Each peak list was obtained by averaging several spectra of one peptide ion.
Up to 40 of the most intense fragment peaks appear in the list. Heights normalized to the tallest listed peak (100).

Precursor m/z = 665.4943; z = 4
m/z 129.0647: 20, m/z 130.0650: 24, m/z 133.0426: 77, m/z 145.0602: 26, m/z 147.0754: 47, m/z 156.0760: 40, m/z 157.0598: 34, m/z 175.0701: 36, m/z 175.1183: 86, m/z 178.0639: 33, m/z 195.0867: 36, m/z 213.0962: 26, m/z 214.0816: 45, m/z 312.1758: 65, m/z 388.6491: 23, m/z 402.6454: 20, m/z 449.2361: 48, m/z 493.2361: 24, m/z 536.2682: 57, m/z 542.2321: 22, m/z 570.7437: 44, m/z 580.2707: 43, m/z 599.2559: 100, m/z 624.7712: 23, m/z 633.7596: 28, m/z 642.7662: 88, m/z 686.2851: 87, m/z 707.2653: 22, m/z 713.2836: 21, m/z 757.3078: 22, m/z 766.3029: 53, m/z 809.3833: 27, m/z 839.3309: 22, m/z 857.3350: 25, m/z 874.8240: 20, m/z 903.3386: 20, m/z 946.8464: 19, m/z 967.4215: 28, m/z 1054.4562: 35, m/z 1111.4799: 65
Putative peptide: SSGGSC(+57.02)GSSSGGC(+57.02)C(+57.02)SSGGGGC(+57.02)C(+57.02)LSHHR
Est. probability: 0.99
Modified residues: carbamidomethylation on C6, carbamidomethylation on C13, carbamidomethylation on C14, carbamidomethylation on C21 and carbamidomethylation on C22
Theoretical neutral mass: 2657.9482 Da
Intensity explained: 66%
Bond coverage: 15 of 26
Order not shown by the fragments: G3-S9, G12-C13, G19-C21, C22-L23
Explained peaks: imm C(cam) (133.04); internal SG (145.06); a2 (147.08); b2-H2O (157.06); b2 (175.07); y1 (175.12); b3-H2O (214.08); y2 (312.18); y3 (449.24); y4 (536.27); y9++ (542.23); y10++ (570.74); y11++ (599.26); y12-H2O++ (633.76); y12++ (642.77); y13++ (686.29); y14-H2O++ (757.31); y14++ (766.30); y6 (809.38); y16++ (874.82); y17++ (903.34); y18++ (946.85)

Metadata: Organism(s): Homo sapiens. Peptides were fragmented with HCD.